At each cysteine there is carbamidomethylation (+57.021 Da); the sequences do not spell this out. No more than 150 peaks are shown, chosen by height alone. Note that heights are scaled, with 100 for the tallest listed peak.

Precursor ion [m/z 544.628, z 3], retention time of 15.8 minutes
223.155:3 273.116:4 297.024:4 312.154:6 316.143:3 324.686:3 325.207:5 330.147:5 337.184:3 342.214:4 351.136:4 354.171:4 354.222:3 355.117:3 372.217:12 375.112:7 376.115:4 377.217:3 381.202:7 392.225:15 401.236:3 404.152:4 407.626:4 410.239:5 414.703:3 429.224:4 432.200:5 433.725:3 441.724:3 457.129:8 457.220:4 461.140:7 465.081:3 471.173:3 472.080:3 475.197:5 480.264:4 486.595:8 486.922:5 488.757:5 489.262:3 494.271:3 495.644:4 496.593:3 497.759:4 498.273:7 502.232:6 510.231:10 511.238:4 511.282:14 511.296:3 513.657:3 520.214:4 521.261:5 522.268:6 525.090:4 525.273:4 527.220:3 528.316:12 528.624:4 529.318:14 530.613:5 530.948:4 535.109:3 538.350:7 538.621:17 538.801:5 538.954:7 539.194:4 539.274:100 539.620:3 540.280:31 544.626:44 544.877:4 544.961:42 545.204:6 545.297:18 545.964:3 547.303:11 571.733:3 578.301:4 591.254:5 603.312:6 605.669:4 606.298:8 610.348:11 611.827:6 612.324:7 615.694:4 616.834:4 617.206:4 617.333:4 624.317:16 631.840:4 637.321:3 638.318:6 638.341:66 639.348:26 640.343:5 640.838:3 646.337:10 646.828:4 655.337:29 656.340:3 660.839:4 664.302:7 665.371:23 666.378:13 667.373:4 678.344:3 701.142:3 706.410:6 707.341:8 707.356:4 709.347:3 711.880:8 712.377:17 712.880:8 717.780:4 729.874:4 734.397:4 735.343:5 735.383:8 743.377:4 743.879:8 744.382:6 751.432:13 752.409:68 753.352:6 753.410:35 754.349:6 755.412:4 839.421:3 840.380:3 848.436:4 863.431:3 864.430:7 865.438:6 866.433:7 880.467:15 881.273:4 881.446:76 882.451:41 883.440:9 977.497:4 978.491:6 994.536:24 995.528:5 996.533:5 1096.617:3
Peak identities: nothing assigned
Peptide call: none found
Neutral mass: 1630.862 Da

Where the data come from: Experimental condition: organism: Macaca fascicularis; material: sperm. The peptides come from proteins digested with trypsin. The mass spectrometer used for acquisition was timsTOF Pro.